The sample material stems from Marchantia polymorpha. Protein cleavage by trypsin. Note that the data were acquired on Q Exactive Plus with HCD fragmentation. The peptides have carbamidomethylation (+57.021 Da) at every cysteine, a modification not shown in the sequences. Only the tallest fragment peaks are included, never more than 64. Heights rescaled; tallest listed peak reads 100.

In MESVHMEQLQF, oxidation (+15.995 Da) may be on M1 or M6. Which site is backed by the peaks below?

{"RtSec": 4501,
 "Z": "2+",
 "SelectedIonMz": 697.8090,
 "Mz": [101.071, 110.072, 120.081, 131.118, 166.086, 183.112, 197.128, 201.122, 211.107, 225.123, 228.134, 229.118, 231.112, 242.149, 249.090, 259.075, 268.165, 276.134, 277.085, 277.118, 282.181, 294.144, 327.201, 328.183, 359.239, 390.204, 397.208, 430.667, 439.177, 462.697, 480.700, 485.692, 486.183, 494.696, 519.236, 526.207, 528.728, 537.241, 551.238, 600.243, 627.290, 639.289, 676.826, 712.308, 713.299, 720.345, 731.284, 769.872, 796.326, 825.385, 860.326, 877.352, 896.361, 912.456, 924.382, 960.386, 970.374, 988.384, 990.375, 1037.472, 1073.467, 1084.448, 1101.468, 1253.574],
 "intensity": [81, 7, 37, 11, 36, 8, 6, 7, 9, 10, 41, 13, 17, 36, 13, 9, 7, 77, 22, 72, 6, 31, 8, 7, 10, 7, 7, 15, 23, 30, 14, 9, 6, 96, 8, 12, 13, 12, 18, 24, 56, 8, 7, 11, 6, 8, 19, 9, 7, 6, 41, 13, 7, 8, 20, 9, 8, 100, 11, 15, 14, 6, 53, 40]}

The peptide is M[Oxidation]ESVHMEQLQF, with the modification on M1. Judged by b2 at 277.085 and b5 at 600.243, the fit is to M1 and not to M6.

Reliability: 99%
Identified fragments: y1 at 166.09; y2 at 294.14; b2 at 277.09; b5 at 600.24; b6 at 731.28; b7 at 860.33; b7^2 at 430.67; b8 at 988.38; b8^2 at 494.70; b9 at 1101.47; b9^2 at 551.24; y2-H2O at 276.13; y2-NH3 at 277.12; y3-NH3 at 390.20; b2-H2O at 259.08; b7-CH4SO at 796.33; b8-CH4SO at 924.38; b8-H2O at 970.37; b8-H2O^2 at 485.69; b8-NH3^2 at 486.18; b9-CH4SO at 1037.47; b9-NH3 at 1084.45; a2 at 249.09; a8 at 960.39; a9 at 1073.47; internal QL at 242.15; internal HMEQ at 526.21; immonium Q at 101.07; immonium H at 110.07; immonium F at 120.08